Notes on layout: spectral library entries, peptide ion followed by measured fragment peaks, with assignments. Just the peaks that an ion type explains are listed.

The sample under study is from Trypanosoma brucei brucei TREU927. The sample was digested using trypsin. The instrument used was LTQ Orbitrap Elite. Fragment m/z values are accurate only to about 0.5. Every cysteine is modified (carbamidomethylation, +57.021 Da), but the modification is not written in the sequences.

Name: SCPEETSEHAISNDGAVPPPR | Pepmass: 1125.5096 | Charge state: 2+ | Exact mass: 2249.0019
peak 369.23 / 5 [y3]
peak 466.24 / 100 [y4]
peak 467.25 / 20 [y4+i]
peak 565.42 / 11 [y5]
peak 636.51 / 3 [y6]
peak 693.43 / 48 [y7]
peak 694.47 / 22 [y7+i]
peak 808.55 / 6 [y8]
peak 809.43 / 3 [y8+i]
peak 902.47 / 2 [b8-H2O]
peak 920.37 / 3 [b8]
peak 922.57 / 9 [y9]
peak 1002.22 / 73 [y19^2]
peak 1009.53 / 50 [y10]
peak 1010.52 / 23 [y10+i]
peak 1039.40 / 5 [b9-H2O]
peak 1057.39 / 18 [b9]
peak 1128.50 / 4 [b10]
peak 1129.42 / 3 [b10+i]
peak 1193.70 / 31 [y12]
peak 1194.72 / 14 [y12+i]
peak 1241.55 / 35 [b11]
peak 1242.51 / 19 [b11+i]
peak 1310.64 / 4 [b12-H2O]
peak 1311.68 / 3 [b12-H2O+i]
peak 1330.77 / 33 [y13]
peak 1331.76 / 16 [y13+i]
peak 1459.89 / 9 [y14]
peak 1460.71 / 8 [y14+i]
peak 1539.68 / 9 [b14-H2O]
peak 1546.81 / 15 [y15]
peak 1547.79 / 8 [y15+i]
peak 1557.63 / 28 [b14]
peak 1558.64 / 24 [b14+i]
peak 1667.70 / 4 [b16-H2O]
peak 1685.78 / 10 [b16]
peak 1686.76 / 7 [b16+i]
peak 1766.77 / 8 [b17-H2O]
peak 1767.81 / 12 [b17-NH3]
peak 1768.79 / 7 [b17-NH3+i]
peak 1784.75 / 74 [b17]
peak 1785.76 / 72 [b17+i]
peak 1881.74 / 4 [b18]
//
Conf.: 99%

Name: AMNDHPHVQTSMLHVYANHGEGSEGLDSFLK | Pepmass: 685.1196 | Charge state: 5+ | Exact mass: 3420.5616
peak 494.39 / 30 [y4]
peak 569.22 / 16 [b5]
peak 609.32 / 19 [y5]
peak 645.08 / 59 [b17^3]
peak 779.47 / 47 [y7]
peak 780.54 / 18 [y7+i]
peak 800.59 / 40 [b14^2]
peak 862.71 / 100 [y16^2]
//
Conf.: 99%